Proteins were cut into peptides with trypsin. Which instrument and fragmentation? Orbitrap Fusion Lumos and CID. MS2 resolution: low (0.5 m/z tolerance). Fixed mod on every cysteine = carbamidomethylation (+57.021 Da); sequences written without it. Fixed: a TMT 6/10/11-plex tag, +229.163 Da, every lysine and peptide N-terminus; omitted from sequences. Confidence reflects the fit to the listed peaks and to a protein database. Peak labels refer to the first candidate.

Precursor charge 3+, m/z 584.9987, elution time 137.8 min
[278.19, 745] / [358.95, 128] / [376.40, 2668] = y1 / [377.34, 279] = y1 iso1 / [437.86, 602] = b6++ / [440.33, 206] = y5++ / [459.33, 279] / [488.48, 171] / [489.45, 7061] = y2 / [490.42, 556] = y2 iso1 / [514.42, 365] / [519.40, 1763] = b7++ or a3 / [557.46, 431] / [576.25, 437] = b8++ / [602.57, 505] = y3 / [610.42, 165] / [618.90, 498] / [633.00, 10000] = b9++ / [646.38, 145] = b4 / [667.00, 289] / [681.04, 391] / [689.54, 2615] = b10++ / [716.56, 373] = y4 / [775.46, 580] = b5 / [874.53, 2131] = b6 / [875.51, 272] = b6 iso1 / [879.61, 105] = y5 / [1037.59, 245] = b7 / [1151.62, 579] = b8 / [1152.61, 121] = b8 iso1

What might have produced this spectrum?
* DSDVEVYNIIK: 0.99

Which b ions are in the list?
b4, b5, b6, b7, b8, b9 and b10.

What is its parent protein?
Serine hydroxymethyltransferase, cytosolic (SHMT1, P34896), residues 28 to 38.